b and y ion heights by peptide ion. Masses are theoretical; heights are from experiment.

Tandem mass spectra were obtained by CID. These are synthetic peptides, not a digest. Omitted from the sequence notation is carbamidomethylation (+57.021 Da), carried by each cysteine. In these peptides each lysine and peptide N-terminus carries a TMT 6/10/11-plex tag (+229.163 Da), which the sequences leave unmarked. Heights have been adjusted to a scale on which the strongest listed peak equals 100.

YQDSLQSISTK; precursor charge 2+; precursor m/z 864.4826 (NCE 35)
376.276 12 y1
393.234 10 b1
477.323 12 y2
521.292 9 b2
564.355 40 y3
636.319 100 b3
677.440 11 y4
723.351 10 b4
764.472 23 y5
836.435 15 b5
892.530 13 y6
964.494 18 b6
1005.614 8 y7
1051.526 12 b7
1092.646 81 y8
1164.610 13 b8
1207.673 13 y9
1251.642 8 b9
1335.732 10 y10
1352.690 5 b10

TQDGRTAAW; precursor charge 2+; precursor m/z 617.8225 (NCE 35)
205.097 4 y1
276.134 4 y2
331.218 5 b1
394.217 8 b5²⁺
444.740 8 b6²⁺
448.219 1 y4
459.276 5 b2
480.259 11 b7²⁺
515.778 23 b8²⁺
574.303 100 b3
604.320 10 y5
631.325 2 b4
661.342 91 y6
776.369 5 y7
888.474 1 b6
904.427 4 y8
1030.548 2 b8

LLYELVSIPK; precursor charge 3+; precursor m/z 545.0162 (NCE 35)
237.168 4 y2²⁺
376.276 3 y1
473.328 100 y2
673.445 3 y4
861.528 3 b5
1047.629 1 b7

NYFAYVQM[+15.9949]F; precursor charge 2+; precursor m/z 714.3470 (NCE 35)
313.122 28 y2
441.180 39 y3
507.276 7 b2
540.249 35 y4
654.345 15 b3
703.312 24 y5
725.382 30 b4
774.349 11 y6
888.445 67 b5
921.417 4 y7
987.514 100 b6
1115.572 54 b7

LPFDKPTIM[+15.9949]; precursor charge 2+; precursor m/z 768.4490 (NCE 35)
343.254 53 b1
477.238 6 y4
530.334 16 b5²⁺
578.860 2 b6²⁺
587.375 4 b3
597.326 17 y8²⁺
629.384 10 b7²⁺
685.926 44 b8²⁺
702.402 100 b4
834.496 64 y5
949.523 2 y6
1059.660 9 b5
1096.591 1 y7
1193.644 63 y8

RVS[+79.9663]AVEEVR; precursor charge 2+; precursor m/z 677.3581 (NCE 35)
274.187 100 y2
316.174 1 y5²⁺
351.693 2 y6²⁺
386.271 37 b1
403.230 29 y3
411.725 2 b5²⁺
476.247 12 b6²⁺
484.726 2 y8²⁺
485.340 28 b2
532.273 21 y4
590.302 11 b8²⁺
631.341 35 y5
702.378 49 y6
723.375 5 b4
822.444 13 b5
869.376 26 y7
951.486 23 b6
968.445 6 y8
1080.529 72 b7
1179.597 19 b8

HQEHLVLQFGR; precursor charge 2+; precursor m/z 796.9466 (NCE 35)
232.140 2 y2
367.229 46 b1
379.209 11 y3
437.740 25 b5²⁺
487.274 34 b6²⁺
495.288 36 b2
507.267 16 y4
543.817 16 b7²⁺
607.846 26 b8²⁺
620.352 50 y5
624.330 68 b3
681.380 14 b9²⁺
709.891 14 b10²⁺
719.420 61 y6
761.389 45 b4
832.504 38 y7
874.473 50 b5
969.563 100 y8
973.542 62 b6
1086.626 33 b7
1098.605 49 y9
1214.684 16 b8
1226.664 81 y10
1361.753 5 b9
1418.774 13 b10

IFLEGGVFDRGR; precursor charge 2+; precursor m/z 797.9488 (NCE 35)
232.140 9 y2
343.254 20 b1
388.242 43 y3
490.323 22 b2
503.268 2 y4
603.407 30 b3
626.825 9 y11²⁺
650.337 4 y5
682.382 11 b10²⁺
710.893 67 b11²⁺
732.449 74 b4
749.405 2 y6
846.492 22 b6
863.448 26 y8
945.561 17 b7
992.491 4 y9
1092.629 7 b8
1105.575 4 y10
1207.656 100 b9
1252.643 7 y11
1363.757 4 b10
1420.779 9 b11

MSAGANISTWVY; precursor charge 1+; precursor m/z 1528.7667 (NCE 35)
448.243 5 b2
519.280 16 b3
576.301 18 b4
647.338 31 b5
655.309 3 y5
761.381 92 b6
768.393 5 y6
874.465 100 b7
953.473 3 y8
961.497 59 b8
1062.545 57 b9
1168.563 5 y11
1248.624 64 b10
1347.693 93 b11

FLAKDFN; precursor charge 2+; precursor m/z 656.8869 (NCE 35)
377.239 8 b1
459.812 5 b4²⁺
468.771 2 y6²⁺
490.323 6 b2
517.326 100 b5²⁺
561.360 4 b3
590.860 14 b6²⁺
752.414 3 y4
823.451 6 y5
936.535 7 y6

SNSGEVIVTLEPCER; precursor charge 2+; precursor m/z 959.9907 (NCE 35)
304.162 2 y2
317.202 4 b1
431.245 7 b2
452.713 1 y7²⁺
464.192 1 y3
502.247 3 y8²⁺
518.277 7 b3
558.790 3 y9²⁺
561.245 100 y4
575.299 7 b4
672.845 6 y11²⁺
690.288 17 y5
701.356 1 y12²⁺
704.341 52 b5
744.872 1 y13²⁺
801.893 1 y14²⁺
803.372 65 y6
904.419 47 y7
916.494 62 b7
1003.488 35 y8
1015.562 47 b8
1116.610 46 b9
1215.640 23 y10
1229.694 11 b10
1344.683 5 y11
1358.736 70 b11
1401.704 11 y12
1455.789 1 b12
1488.736 9 y13
1602.779 8 y14
1615.820 1 b13
1744.862 12 b14